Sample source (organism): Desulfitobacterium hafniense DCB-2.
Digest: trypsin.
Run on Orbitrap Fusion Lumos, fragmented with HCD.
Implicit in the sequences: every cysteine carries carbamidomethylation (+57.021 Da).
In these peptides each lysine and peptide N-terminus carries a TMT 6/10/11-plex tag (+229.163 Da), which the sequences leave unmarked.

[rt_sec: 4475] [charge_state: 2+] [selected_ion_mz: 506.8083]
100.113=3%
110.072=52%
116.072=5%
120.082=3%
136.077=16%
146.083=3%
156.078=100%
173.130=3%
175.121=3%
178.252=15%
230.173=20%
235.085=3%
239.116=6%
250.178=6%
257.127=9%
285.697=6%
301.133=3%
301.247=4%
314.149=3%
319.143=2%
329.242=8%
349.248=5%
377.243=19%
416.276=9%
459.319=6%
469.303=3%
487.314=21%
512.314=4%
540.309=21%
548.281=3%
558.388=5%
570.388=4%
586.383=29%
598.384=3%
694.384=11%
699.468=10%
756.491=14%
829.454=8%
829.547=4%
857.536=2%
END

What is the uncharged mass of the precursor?
Evaluating 2 × (m/z − 1.00728) gives 1011.602 Da.

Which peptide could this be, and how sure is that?
VSAVLGTH - high, 99%

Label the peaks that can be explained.
156.078 = y1; 257.127 = y2; 314.149 = y3; 329.242 = b1; 416.276 = b2; 487.314 = b3; 586.383 = b4; 699.468 = b5; 756.491 = b6; 857.536 = b7; 239.116 = y2-H2O; 469.303 = b3-H2O; 301.247 = a1; 459.319 = a3; 558.388 = a4; 829.547 = a7; 110.072 = H immonium; 230.173 = intact tag

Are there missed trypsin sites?
The peptide contains none.